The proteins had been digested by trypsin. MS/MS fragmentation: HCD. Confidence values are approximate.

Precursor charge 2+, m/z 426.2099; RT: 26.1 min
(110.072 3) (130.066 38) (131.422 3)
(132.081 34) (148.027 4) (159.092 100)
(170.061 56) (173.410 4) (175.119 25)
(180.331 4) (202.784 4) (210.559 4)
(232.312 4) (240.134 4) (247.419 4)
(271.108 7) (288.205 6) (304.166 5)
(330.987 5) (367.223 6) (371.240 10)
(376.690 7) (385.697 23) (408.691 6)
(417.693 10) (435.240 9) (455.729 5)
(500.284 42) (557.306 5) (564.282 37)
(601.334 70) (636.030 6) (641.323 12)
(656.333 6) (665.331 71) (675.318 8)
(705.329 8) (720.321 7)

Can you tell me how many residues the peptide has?
Residue count: 6.

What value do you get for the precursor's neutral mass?
The calculation (m/z − 1.00728) × 2 returns 850.405 Da.

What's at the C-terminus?
Arginine (R)

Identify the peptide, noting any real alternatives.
{"WTEM(ox)IR": "near certain"}

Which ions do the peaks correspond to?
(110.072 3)[n/a] (130.066 38)[n/a] (131.422 3)[n/a]
(132.081 34)[n/a] (148.027 4)[n/a] (159.092 100)[W immonium]
(170.061 56)[n/a] (173.410 4)[n/a] (175.119 25)[y1]
(180.331 4)[n/a] (202.784 4)[n/a] (210.559 4)[n/a]
(232.312 4)[n/a] (240.134 4)[n/a] (247.419 4)[n/a]
(271.108 7)[n/a] (288.205 6)[y2] (304.166 5)[n/a]
(330.987 5)[n/a] (367.223 6)[n/a] (371.240 10)[y3-CH4SO]
(376.690 7)[n/a] (385.697 23)[n/a] (408.691 6)[n/a]
(417.693 10)[precursor-NH3++] (435.240 9)[y3] (455.729 5)[n/a]
(500.284 42)[y4-CH4SO] (557.306 5)[n/a] (564.282 37)[y4]
(601.334 70)[y5-CH4SO] (636.030 6)[n/a] (641.323 12)[n/a]
(656.333 6)[n/a] (665.331 71)[y5] (675.318 8)[n/a]
(705.329 8)[n/a] (720.321 7)[n/a]

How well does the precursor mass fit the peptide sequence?
The calculated m/z equals 426.2076; accordingly, the error equals +5.3 ppm.

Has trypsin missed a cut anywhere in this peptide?
None.